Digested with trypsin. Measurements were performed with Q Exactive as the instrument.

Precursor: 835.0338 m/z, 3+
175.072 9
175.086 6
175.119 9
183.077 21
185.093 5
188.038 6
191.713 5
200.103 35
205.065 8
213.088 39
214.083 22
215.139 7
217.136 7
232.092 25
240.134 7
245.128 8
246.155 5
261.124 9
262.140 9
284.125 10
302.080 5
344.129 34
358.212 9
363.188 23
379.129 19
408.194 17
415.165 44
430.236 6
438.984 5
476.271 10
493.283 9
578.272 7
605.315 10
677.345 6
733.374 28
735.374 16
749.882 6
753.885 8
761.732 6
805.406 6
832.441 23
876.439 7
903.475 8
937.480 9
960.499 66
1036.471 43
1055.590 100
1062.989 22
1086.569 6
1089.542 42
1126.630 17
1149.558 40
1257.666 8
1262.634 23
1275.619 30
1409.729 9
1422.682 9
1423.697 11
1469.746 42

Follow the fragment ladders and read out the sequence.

The 3+ precursor ion, m/z 835.0338, has neutral mass 2502.080 Da.

y series, read from the C-terminus, starting from water plus a proton (19.018):
y2 262.140: +243.122 = a gap that could be D + K, or R + S
y3 363.188: +101.048 = T
y4 476.271: +113.083 = L/I
y5 605.315: +129.044 = E
y6 733.374: +128.059 = Q
y7 832.441: +99.067 = V
y8 903.475: +71.034 = A
y9 960.499: +57.024 = G
y10 1089.542: +129.043 = E
y11 1275.619: +186.077 = W
y12 1422.682: +147.063 = F
Final y -> MH+: 1080.40 = a gap (residues unknown)

b ions read from the N-terminal end; the starting point is a proton (1.007):
b2 175.072: +174.065 = tentatively S + S
b3 232.092: +57.020 = G
b4 379.129: +147.037 = M(+15.99)

b 379.129 plus y 1422.682 differs from the neutral mass plus two protons by 702.28 = a gap (residues unknown)

Result: {174.065}GM[+15.9949]{702.28}FWEGAVQELT{243.122}, incomplete where a mass is shown. Leu and Ile weigh the same, so both are written L.

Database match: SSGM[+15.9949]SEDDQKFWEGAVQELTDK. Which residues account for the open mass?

174.065 Da is SS, whose residues add up to 174.064.
702.28 Da is SEDDQK, whose residues add up to 702.282.
243.122 Da is DK, whose residues add up to 243.122.
Peptide mass: 2502.086 Da (calculated).

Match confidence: secure
Assigned peaks: b2 = 175.07, b3-H2O = 214.08, b3 = 232.09, y2 = 262.14, y3 = 363.19, b4 = 379.13, y4 = 476.27, y5 = 605.32, y6 = 733.37, y7 = 832.44, y8 = 903.48, y9 = 960.50, y18^2 = 1062.99, y10 = 1089.54, y11 = 1275.62, y12 = 1422.68, y12 M+1 = 1423.70